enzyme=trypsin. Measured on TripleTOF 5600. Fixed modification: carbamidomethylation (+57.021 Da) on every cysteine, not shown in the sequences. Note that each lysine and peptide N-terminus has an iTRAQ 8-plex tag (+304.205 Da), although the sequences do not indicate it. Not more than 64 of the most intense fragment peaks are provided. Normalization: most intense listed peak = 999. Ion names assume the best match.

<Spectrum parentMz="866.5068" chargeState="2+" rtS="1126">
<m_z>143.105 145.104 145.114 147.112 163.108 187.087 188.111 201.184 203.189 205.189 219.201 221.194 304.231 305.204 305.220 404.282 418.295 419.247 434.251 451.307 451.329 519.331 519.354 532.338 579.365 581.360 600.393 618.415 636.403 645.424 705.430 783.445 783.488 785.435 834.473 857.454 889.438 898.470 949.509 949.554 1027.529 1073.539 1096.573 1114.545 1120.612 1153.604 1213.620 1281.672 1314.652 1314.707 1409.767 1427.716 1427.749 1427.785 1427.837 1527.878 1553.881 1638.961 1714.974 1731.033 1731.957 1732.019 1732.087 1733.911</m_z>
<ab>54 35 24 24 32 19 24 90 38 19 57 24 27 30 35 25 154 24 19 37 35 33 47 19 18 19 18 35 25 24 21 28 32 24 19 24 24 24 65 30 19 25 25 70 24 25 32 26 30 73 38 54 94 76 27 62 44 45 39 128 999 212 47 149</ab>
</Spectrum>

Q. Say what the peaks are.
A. y1 +K (451.307), y2 +Q (579.365), y3 +G (636.403), y6 +EDF (1027.529), y7 +S (1114.545), y8 +V (1213.620), y9 +T (1314.707), b1 +I (418.295), b2 +T (519.354), b3 +V (618.415), b4 +S (705.430), b5 +E (834.473), b6 +D (949.509), b7 +F (1096.573), b8 +G (1153.604), b9 +Q (1281.672), b3-H2O (600.393), precursor (1731.957)

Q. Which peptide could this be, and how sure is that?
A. ITVSEDFGQK - 0.99

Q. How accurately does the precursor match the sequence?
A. Calculation gives m/z 866.4905, hence an error of +18.8 ppm.